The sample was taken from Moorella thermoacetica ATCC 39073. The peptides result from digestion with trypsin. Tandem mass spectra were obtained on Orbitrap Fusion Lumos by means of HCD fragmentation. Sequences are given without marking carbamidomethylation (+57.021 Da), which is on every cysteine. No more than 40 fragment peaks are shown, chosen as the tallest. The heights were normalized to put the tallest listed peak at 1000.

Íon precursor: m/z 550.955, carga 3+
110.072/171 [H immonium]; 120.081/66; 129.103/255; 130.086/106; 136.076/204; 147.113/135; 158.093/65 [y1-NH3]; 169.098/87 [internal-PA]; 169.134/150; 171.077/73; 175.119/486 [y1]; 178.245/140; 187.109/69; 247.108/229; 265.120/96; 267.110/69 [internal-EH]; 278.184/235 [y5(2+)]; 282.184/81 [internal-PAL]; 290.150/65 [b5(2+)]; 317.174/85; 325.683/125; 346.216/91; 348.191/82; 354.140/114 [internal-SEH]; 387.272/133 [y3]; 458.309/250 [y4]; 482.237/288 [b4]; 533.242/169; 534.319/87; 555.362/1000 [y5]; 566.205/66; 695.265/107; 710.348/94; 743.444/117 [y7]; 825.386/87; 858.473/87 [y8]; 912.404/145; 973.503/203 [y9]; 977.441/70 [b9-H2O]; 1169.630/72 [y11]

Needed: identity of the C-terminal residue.
Arginine, i.e. R.

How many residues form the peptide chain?
It contains 15 residues.

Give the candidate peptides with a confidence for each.
1) KSEHPVDDSTPALVR, high

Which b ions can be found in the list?
b4 and b5.

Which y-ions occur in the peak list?
y1, y3, y4, y5, y7, y8, y9 and y11.